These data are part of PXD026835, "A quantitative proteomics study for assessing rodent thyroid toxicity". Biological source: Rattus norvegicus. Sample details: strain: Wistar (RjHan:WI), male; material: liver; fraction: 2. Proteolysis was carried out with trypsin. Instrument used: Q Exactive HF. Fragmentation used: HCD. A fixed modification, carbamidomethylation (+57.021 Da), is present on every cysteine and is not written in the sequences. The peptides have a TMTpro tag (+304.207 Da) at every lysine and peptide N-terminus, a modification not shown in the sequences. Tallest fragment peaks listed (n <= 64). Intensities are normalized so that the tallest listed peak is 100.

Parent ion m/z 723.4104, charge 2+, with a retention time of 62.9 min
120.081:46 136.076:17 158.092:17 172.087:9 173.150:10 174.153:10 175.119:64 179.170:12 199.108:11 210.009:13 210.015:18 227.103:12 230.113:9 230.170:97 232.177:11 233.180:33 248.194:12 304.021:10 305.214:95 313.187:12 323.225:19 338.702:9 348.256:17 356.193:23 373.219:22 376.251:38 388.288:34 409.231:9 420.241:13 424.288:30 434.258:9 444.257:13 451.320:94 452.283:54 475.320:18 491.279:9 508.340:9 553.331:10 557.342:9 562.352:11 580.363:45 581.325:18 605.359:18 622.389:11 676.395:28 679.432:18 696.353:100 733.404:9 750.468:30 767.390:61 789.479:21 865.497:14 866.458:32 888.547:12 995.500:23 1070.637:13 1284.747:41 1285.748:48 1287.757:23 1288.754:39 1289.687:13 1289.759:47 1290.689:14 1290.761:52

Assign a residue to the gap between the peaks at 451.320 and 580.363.
The interval measures 129.043 and matches glutamate (E), residue mass 129.043.

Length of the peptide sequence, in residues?
7 residues.

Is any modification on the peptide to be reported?
Nope.

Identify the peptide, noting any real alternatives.
FEDAVEK
Confidence: very strong, 99%

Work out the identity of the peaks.
ion	m/z
y1	451.320
y2	580.363
y3	679.432
y4	750.468
y5	865.497
b1	452.283
b2	581.325
b3	696.353
b4	767.390
b5	866.458
b6	995.500
y2-H2O	562.352
a1	424.288
a2	553.331
immonium F	120.081
intact tag	305.214
Further peaks fit a co-eluting peptide: ATQALVLAPTR/2 at m/z 722.94, with y1 175.119, y3 373.219, y4 444.257, y5 557.342, b3 605.359, b4 676.395, b5 789.479, b6 888.547